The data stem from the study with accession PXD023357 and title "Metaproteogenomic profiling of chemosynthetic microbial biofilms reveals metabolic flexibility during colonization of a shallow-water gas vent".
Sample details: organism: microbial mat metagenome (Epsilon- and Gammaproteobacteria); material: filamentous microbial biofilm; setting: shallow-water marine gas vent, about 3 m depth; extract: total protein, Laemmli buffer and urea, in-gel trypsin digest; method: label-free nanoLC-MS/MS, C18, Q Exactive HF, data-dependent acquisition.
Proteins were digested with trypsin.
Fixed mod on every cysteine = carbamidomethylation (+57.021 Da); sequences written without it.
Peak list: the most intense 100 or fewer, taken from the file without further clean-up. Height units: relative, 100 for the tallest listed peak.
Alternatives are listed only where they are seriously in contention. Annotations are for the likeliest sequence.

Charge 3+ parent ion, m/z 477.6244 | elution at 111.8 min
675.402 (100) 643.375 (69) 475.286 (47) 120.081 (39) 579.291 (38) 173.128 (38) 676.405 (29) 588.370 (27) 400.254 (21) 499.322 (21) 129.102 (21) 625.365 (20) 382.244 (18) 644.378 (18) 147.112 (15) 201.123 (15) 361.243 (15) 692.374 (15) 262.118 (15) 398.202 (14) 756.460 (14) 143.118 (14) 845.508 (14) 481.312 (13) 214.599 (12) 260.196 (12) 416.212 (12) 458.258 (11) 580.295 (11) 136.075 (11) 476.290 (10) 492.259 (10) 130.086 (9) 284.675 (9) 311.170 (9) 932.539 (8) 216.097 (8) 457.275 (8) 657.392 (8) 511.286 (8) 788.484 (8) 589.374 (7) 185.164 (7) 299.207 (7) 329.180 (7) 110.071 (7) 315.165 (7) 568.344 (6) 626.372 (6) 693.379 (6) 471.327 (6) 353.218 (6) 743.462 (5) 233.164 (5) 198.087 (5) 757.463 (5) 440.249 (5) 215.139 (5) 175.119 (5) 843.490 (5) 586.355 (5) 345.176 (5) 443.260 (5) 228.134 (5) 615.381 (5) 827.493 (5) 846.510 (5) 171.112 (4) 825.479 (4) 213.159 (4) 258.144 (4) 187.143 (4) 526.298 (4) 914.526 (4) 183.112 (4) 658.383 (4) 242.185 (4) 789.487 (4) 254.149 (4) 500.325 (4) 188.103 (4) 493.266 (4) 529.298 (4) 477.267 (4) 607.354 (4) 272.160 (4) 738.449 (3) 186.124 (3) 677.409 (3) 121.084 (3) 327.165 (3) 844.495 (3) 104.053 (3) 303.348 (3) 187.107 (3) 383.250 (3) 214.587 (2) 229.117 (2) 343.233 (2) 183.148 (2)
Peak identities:
y(1)+ +K: 147.112
y(2)+ +L: 260.196
y(3)+ +T: 361.243
y(4)+ +N: 475.286
y(5)+ +I: 588.370
y(6)+ +S: 675.402
y(7)+ +L: 788.484
y(8)+ +G: 845.508
y(9)+ +S: 932.539
b(2)+ +KG: 186.124
b(3)+ +L: 299.207
b(4)+ +T: 400.254
b(5)+ +V: 499.322
b(6)+ +S: 586.355
b(7)+ +G: 643.375
b(8)+ +L: 756.460
b(9)+ +S: 843.490
y(1)-H2O+: 129.102
y(1)-NH3+: 130.086
y(2)-H2O+: 242.185
y(3)-H2O+: 343.233
y(4)-H2O+: 457.275
y(4)-NH3+: 458.258
y(6)-H2O+: 657.392
y(8)-H2O+: 827.493
y(9)-H2O+: 914.526
b(4)-H2O+: 382.244
b(5)-H2O+: 481.312
b(6)-H2O+: 568.344
b(6)-H2O++: 284.675
b(7)-H2O+: 625.365
b(8)-H2O+: 738.449
b(9)-H2O+: 825.479
a(5)+: 471.327
a(7)+: 615.381
internal-GL-CO: 143.118
internal-GL: 171.112
internal-TV-CO: 173.128
internal-TV-H2O: 183.112
internal-VS: 187.107
internal-LT-CO: 187.143
internal-NT-CO: 188.103
internal-NT-H2O: 198.087
internal-TV: 201.123
internal-LT: 215.139
internal-NT: 216.097
internal-IN: 228.134
internal-GLT-H2O: 254.149
internal-SGL: 258.144
internal-GLT: 272.160
internal-INT-H2O: 311.170
internal-SIN: 315.165
internal-INT: 329.180
internal-TVSG: 345.176
internal-SINT: 416.212
b(4)-H2O+ isotope: 383.250
y(4)+ isotope: 476.290
b(5)+ isotope: 500.325
y(5)+ isotope: 589.374
b(7)-H2O+ isotope: 626.372
b(7)+ isotope: 644.378
y(6)+ isotope: 676.405
y(6)+ 2nd isotope: 677.409
b(8)+ isotope: 757.463
y(7)+ isotope: 789.487
b(9)+ isotope: 844.495
y(8)+ isotope: 846.510
ID: KGLTVSGLSINTLK (99%)
Calculated mass: 1429.8504 Da
Precursor error: +0.7 ppm
Matched intensity: 75%
Backbone bonds with an ion: 12 of 13
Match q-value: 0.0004
Precursor neutral mass: 1429.851 Da